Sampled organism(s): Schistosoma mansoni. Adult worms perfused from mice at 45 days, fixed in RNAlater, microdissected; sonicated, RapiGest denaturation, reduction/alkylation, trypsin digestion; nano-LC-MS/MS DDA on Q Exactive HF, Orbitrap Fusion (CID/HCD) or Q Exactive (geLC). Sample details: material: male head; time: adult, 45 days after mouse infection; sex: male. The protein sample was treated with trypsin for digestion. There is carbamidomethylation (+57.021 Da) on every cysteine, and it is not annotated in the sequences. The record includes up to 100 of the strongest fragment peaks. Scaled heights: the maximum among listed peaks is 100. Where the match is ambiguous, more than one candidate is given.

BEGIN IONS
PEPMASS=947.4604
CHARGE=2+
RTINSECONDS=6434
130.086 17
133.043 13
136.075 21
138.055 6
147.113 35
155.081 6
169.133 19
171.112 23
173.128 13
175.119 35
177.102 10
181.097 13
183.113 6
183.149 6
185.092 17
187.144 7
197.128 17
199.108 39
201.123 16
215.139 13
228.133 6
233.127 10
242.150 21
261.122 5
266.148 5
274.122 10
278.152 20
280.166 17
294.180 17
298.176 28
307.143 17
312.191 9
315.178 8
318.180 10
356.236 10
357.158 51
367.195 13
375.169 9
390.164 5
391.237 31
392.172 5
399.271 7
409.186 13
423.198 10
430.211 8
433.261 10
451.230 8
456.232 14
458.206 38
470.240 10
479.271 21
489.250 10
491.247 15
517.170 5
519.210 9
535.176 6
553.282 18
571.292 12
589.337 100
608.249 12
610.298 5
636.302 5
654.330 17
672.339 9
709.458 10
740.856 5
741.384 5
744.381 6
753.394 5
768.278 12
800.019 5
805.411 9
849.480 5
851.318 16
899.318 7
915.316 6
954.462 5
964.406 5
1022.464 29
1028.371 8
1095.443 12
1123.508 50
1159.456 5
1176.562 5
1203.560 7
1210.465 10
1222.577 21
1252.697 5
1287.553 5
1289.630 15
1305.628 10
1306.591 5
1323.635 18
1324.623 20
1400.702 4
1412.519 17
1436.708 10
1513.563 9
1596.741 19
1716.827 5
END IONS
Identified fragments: y1 (147.113) | y2 (278.152) | y3 (391.237) | y5 (589.337) | y7 (805.411) | y9 (1022.464) | y10 (1123.508) | y11 (1222.577) | y12 (1323.635) | y13 (1436.708) | y14 (1596.741) | b2 (199.108) | b3 (298.176) | b4 (458.206) | b5 (571.292) | b6 (672.339) | y1-NH3 (130.086) | y12-NH3 (1306.591) | b2-H2O (181.097) | b3-H2O (280.166) | b5-H2O (553.282) | b6-H2O (654.330) | b7-H2O (753.394) | a2 (171.112) | a4 (430.211) | PV-CO internal (169.133) | TV-CO internal (173.128) | TV-H2O internal (183.113) | LT-CO internal (187.144) | PV internal (197.128) | TV internal (201.123) | LT internal (215.139) | CL internal (274.122) | PTI-H2O internal (294.180) | PTI internal (312.191) | PVC internal (357.158) | CLT internal (375.169) | PVCL internal (470.240) | imm C(cam) (133.043)
Proposed sequence: TPVCLTVTGCSEPTIMK - 99%
Chemical formula: C79H136N20O27S3; Theoretical neutral mass: 1892.9046 Da; Intensity explained: 58%; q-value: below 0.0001; Protein's organism: Schistosoma mansoni; Order taken from the database: T1-P2, G9-C10, S11-E12, P13-T14